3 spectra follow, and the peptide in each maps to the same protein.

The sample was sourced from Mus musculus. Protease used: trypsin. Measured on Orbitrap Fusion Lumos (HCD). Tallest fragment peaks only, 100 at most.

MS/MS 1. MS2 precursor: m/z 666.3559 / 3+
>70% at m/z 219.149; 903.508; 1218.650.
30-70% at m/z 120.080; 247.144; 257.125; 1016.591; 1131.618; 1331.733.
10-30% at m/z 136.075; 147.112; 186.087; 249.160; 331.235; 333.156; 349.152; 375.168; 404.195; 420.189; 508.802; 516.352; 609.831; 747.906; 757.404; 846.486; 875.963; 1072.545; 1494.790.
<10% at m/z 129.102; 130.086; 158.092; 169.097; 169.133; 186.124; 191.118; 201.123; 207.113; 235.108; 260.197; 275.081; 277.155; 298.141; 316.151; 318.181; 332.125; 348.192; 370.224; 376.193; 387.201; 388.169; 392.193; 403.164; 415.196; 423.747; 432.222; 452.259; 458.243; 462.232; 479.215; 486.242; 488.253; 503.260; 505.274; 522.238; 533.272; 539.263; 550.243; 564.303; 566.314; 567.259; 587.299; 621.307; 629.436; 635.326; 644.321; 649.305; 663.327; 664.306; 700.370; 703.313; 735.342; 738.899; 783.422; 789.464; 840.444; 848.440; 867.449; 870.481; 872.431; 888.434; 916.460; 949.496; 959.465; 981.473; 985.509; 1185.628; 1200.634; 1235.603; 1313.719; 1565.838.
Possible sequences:
1. VFANAYLSDLGGC(cam)IK(cam)ALK (probable)
Fragment matches:
  120.080 immonium F
  129.102 y1-H2O
  130.086 y1-NH3
  136.075 immonium Y
  147.112 y1
  158.092 int. AN-CO
  186.087 int. AN
  201.123 int. LS
  207.113 int. AY-CO
  219.149 a2
  235.108 int. AY
  247.144 b2
  249.160 int. YL-CO
  257.125 int. ANA
  260.197 y2
  275.081 int. GGC(cam)
  277.155 int. YL
  298.141 int. LSD-H2O
  316.151 int. LSD
  318.181 b3
  331.235 y3
  333.156 int. FAN
  348.192 int. AYL
  349.152 int. NAY
  404.195 int. FANA
  415.196 b4-NH3
  420.189 int. ANAY
  423.747 y7++
  432.222 b4
  452.259 y8++
  462.232 int. NAYL
  479.215 int. YLSD
  503.260 b5
  508.802 y9++
  516.352 y4
  566.314 y10++
  609.831 y11++
  629.436 y5
  649.305 b6-NH3
  738.899 y13-H2O++
  747.906 y13++
  783.422 y14++
  789.464 y6
  840.444 y15++
  846.486 y7
  867.449 y16-NH3++
  875.963 y16++
  903.508 y8
  949.496 y17++
  981.473 b9
  1016.591 y9
  1131.618 y10
  1200.634 y11-H2O
  1218.650 y11
  1313.719 y12-H2O
  1331.733 y12
  1494.790 y13
  1565.838 y14

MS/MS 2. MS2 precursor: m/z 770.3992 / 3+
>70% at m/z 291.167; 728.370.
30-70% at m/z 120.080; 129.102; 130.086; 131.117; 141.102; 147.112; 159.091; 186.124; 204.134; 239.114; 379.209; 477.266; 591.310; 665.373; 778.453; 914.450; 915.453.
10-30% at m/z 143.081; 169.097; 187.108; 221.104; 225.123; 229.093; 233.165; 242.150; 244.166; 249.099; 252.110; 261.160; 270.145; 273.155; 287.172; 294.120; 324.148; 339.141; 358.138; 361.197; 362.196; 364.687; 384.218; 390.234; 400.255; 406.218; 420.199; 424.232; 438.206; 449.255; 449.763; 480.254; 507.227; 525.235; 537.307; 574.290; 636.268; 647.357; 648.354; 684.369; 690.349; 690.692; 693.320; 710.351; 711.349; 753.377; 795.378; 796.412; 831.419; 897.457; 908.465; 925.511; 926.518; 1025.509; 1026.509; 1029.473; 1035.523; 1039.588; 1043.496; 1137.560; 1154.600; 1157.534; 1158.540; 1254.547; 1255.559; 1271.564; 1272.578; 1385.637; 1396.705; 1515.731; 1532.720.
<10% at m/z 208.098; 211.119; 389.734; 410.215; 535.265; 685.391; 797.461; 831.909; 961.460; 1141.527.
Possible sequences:
1. IQHTK(cam)IFINNEWHNSVSGK (probable)
Fragment matches:
  120.080 immonium F
  129.102 y1-H2O
  130.086 y1-NH3
  147.112 y1
  159.091 immonium W
  186.124 y2-H2O
  187.108 y2-NH3
  204.134 y2
  211.119 int. HT-CO
  221.104 int. HT-H2O
  225.123 b2-NH3
  229.093 int. NN
  233.165 int. IF-CO
  239.114 int. HT
  242.150 b2
  252.110 int. HN
  261.160 int. IF
  273.155 y3-H2O
  287.172 int. TK(cam)
  291.167 y3
  324.148 int. WH
  339.141 int. HNS
  358.138 int. NNE
  361.197 b3-H2O
  364.687 y7++
  379.209 b3
  389.734 b6++
  390.234 y4
  400.255 int. TK(cam)I
  406.218 int. HTK(cam)-H2O
  424.232 int. HTK(cam)
  477.266 y5
  480.254 b4
  574.290 y6-NH3
  591.310 y6
  647.357 b5-H2O
  648.354 b5-NH3
  665.373 b5
  710.351 y7-H2O
  711.349 y7-NH3
  728.370 y7
  778.453 b6
  914.450 y8
  915.453 y8 13C
  1025.509 y17-H2O++
  1043.496 y9
  1157.534 y10
  1158.540 y10 13C
  1254.547 y11-NH3
  1255.559 y11-NH3 13C
  1271.564 y11

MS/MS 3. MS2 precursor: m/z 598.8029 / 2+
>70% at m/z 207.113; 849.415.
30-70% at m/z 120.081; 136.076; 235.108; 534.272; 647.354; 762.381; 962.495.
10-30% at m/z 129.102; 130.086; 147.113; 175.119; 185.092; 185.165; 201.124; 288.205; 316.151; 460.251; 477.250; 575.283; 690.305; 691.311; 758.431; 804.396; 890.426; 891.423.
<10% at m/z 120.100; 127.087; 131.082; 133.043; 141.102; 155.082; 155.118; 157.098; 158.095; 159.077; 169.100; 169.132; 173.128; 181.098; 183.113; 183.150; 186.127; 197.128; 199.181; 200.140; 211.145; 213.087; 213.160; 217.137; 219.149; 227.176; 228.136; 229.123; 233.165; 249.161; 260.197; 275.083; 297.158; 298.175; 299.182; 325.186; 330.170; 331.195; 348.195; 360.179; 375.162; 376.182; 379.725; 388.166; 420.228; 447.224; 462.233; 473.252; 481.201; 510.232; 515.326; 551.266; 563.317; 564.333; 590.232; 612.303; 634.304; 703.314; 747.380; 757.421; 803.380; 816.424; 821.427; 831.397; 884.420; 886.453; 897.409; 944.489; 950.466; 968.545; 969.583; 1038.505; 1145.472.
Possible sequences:
1. AYLSDLGGC(cam)IK (secure)
Fragment matches:
  129.102 y1-H2O
  130.086 y1-NH3
  133.043 immonium C(cam)
  136.076 immonium Y
  147.113 y1
  173.128 int. LS-CO
  183.113 int. LS-H2O
  201.124 int. LS
  207.113 a2
  228.136 int. LGG
  235.108 b2
  260.197 y2
  275.083 int. GGC(cam)
  316.151 int. LSD
  348.195 b3
  388.166 int. LGGC(cam)
  420.228 y3
  477.250 y4
  534.272 y5
  647.354 y6
  762.381 y7
  831.397 y8-H2O
  849.415 y8
  944.489 y9-H2O
  962.495 y9

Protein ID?
Aldehyde dehydrogenase 1A1 (Aldh1a1, P24549).

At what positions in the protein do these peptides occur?
IQHTKIFINNEWHNSVSGK (18-36), VFANAYLSDLGGCIKALK (114-131), AYLSDLGGCIK (118-128).

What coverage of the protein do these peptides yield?
Residue count: 37 covered of 501 total (7%).